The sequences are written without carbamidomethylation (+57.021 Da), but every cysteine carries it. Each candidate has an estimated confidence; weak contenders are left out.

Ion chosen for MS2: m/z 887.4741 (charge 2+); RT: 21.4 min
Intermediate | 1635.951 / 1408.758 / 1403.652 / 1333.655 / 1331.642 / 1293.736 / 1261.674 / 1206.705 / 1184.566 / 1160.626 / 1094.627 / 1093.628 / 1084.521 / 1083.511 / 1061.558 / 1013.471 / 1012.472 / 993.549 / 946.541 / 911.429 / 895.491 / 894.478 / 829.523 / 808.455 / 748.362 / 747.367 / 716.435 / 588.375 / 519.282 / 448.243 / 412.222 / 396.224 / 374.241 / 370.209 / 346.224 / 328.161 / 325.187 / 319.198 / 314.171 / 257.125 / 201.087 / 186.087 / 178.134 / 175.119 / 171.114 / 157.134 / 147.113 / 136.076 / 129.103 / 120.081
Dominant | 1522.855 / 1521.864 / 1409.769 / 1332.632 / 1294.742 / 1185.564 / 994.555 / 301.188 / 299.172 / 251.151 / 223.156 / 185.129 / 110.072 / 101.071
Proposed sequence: LAELDQQM[+15.9949]IQTLNLK - fairly high
Chemical formula: C76H132N20O26S | Theoretical neutral mass: 1772.9342 Da | Precursor mass error: -0.3 ppm | Share of listed intensity explained: 15% | Cleavages seen: 7 of 14 | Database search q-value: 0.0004 | Taxon: Vibrio cholerae | Precursor neutral mass: 1772.934 Da | Residues whose order the peaks leave open: L1-A2, L4-M8, T11-L12, N13-L14
Explained peaks: 185.129 = b2, 101.071 = Q immonium, 129.103 = y1-18, 314.171 = b3, 147.113 = y1, 157.134 = a2, 588.375 = y5, 374.241 = y3, 716.435 = y6, 829.523 = y7
Likely also present: LGQAAFTATYNNAETAK (2+), giving 171.114 = b2, 299.172 = b3, 319.198 = y3, 370.209 = b4, 448.243 = y4, 519.282 = y5, 747.367 = y7

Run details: Taxon: Vibrio cholerae O1 biovar El Tor str. N16961. Conditions of this sample: strain: N16961; material: membrane fraction; fraction: gel band 10. Cleavage enzyme: trypsin. The spectra were recorded on Orbitrap Fusion Lumos.